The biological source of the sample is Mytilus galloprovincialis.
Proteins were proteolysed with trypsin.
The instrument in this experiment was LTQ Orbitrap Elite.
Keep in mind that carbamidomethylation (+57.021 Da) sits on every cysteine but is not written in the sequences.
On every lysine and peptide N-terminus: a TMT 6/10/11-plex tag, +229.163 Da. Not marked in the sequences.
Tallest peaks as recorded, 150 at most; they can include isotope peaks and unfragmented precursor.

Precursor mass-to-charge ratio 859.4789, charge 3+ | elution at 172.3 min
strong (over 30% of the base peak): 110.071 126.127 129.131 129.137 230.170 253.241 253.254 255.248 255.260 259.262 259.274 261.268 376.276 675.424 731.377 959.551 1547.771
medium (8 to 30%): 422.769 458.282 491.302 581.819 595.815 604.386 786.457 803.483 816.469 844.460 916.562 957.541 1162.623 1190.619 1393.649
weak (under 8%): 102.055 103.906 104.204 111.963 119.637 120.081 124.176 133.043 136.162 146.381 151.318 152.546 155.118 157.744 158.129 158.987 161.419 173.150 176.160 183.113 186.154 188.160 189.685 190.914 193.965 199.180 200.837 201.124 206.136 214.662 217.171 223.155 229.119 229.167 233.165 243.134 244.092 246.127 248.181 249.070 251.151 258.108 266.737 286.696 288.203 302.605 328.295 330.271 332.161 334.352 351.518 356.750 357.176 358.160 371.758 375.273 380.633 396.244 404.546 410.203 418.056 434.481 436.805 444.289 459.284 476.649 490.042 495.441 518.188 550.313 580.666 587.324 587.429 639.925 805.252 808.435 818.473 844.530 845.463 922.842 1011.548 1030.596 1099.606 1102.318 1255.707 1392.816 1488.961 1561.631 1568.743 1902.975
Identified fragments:
376.276 y1 +K
491.302 y2 +D
604.386 y3 +L
675.424 y4 +A
803.483 y5 +Q
916.562 y6 +L
587.429 b1 +K
844.530 b4 +AAD
422.769 b4^2
959.551 b5 +D
1030.596 b6 +A
1190.619 b7 +C
595.815 b7^2
1547.771 b10 +LED
786.457 y5-17
1255.707 y9-18
1162.623 a7
258.108 internal AAD
358.160 internal LED
518.188 internal CLED
102.055 immonium E
133.043 immonium C(cam)
230.170 whole tag
126.127 tag reporter
129.131 tag reporter
129.137 tag reporter
Assignment: KAADDACLEDILQALDK
Match probability: 99%
Calculated mass: 2575.4136 Da | Error: +0.5 ppm | Explained intensity: 41% | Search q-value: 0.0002 | Source protein: Tumor necrosis factor receptor superfamily member 5 (MGAL_10B029283, A0A8B6ECN7) | Location: 385-401 | Order not fixed by the main ion series: A2-D4, L8-D10